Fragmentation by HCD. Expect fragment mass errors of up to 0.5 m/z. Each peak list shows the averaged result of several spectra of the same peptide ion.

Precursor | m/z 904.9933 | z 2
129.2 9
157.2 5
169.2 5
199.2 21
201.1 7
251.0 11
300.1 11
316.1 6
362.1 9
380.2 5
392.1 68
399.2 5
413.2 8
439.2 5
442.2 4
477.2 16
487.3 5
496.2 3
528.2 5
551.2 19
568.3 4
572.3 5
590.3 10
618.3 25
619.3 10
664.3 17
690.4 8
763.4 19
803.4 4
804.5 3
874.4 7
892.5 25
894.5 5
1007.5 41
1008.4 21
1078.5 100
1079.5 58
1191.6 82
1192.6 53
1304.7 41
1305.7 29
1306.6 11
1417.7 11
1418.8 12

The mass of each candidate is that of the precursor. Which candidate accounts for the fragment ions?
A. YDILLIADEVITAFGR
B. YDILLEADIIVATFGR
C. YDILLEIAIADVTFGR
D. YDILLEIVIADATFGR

The peptide is YDILLIADEVITAFGR (A). Matched b and y ion counts: 11 for A, 9 for B, 5 for C and 6 for D.

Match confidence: high, 99%
Assignments: 551.2 [y5], 664.3 [y6], 763.4 [y7], 892.5 [y8], 1007.5 [y9], 1078.5 [y10], 1191.6 [y11], 1304.7 [y12], 1417.7 [y13], 392.1 [b3], 618.3 [b5], 157.2 [y1-18], 362.1 [y3-17], 874.4 [y8-18], 487.3 [b4-18], 251.0 [a2], 477.2 [a4], 590.3 [a5], 619.3 [b5 M+1], 1008.4 [y9 M+1], 1079.5 [y10 M+1], 1192.6 [y11 M+1], 1305.7 [y12 M+1], 1418.8 [y13 M+1]